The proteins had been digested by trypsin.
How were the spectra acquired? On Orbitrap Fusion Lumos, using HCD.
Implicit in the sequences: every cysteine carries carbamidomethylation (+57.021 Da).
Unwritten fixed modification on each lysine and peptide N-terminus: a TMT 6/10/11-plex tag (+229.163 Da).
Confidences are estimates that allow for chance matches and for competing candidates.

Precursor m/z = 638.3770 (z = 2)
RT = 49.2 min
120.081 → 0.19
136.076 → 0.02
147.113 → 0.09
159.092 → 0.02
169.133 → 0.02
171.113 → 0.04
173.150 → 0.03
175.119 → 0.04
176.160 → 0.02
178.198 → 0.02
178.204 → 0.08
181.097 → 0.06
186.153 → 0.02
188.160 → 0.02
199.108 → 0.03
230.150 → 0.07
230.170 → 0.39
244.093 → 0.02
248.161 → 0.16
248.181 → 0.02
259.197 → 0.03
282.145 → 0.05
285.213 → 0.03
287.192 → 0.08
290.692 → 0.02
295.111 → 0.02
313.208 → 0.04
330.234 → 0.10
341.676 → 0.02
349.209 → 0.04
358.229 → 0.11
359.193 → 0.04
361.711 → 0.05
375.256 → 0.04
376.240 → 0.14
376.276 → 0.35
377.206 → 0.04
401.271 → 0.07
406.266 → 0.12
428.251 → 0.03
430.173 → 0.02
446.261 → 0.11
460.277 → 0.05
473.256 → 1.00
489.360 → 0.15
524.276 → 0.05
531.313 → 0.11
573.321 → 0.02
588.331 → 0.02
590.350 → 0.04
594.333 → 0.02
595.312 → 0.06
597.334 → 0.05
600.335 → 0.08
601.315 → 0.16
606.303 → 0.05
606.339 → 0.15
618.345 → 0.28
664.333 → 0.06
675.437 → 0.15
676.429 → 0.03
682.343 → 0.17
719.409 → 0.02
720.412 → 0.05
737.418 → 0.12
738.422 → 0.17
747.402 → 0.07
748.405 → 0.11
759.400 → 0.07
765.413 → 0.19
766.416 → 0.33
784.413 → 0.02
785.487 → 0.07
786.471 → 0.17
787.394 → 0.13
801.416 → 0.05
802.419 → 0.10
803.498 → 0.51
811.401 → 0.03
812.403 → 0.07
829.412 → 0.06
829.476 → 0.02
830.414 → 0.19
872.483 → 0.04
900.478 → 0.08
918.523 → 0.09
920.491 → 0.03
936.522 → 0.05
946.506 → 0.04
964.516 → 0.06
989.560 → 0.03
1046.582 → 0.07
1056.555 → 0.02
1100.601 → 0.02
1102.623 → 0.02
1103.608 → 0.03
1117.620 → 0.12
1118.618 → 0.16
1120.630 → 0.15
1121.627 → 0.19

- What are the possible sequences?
  GAN[+0.9840]QWIK
Confidence in the match: almost certain

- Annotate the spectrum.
  473.256 b3, 803.498 y4, 230.170 intact tag, 376.276 y1, 786.471 y4-17, 601.315 b4, 489.360 y2, 675.437 y3, 787.394 b5, 358.229 b2, 330.234 a2, 918.523 y5, 287.192 b1, 900.478 b6, 759.400 a5, 785.487 y4-18, 872.483 a6, 989.560 y6, 259.197 a1, 573.321 a4, 159.092 imm(W), 430.173 internal N[+0.9840]QW

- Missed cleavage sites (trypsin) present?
  No missed sites.

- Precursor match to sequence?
  The calculated m/z is 638.3767, so the error is +0.5 ppm.

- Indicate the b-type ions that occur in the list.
  b1, b2, b3, b4, b5 and b6.

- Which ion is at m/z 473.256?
  Assignment for m/z 473.256: b3, i.e. the first 3 residues (GAN), charge 1+.